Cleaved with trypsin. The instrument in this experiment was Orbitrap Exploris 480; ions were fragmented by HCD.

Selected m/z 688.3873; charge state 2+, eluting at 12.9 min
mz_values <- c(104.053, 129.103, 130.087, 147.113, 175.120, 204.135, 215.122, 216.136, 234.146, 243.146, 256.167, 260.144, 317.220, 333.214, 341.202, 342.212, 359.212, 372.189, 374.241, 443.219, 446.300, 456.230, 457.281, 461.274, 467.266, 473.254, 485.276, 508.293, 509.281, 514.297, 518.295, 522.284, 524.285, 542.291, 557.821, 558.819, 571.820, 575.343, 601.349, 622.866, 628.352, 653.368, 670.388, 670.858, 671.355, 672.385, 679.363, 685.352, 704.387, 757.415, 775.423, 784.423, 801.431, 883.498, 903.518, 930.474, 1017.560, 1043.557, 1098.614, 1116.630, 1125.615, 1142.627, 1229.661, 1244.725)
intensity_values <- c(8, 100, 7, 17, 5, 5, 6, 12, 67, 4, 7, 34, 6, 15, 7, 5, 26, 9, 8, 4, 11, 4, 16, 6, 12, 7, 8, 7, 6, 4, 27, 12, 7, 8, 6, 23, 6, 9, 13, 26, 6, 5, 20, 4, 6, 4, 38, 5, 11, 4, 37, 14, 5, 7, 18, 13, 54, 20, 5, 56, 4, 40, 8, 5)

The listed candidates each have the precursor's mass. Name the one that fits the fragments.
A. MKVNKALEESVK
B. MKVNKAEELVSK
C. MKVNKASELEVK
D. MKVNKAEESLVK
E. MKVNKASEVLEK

The answer is B. b and y ions with a match: 19 for A, 26 for B, 16 for C, 20 for D and 16 for E.

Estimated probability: 99%
Peak assignments: 104.053: imm(M), 129.103: y1-H2O, 130.087: y1-NH3, 147.113: y1, 216.136: y2-H2O, 234.146: y2, 243.146: int. NK, 260.144: b2, 333.214: y3, 341.202: b3-H2O, 342.212: int. KVN, 359.212: b3, 446.300: y4, 456.230: b4-NH3, 473.254: b4, 509.281: y9^2+, 522.284: b9^2+, 558.819: y10^2+, 571.820: b10^2+, 575.343: y5, 601.349: b5, 622.866: y11^2+, 672.385: b6, 704.387: y6, 757.415: y7-H2O, 775.423: y7, 801.431: b7, 903.518: y8, 930.474: b8, 1017.560: y9, 1043.557: b9, 1098.614: y10-H2O, 1116.630: y10, 1142.627: b10, 1229.661: b11, 1244.725: y11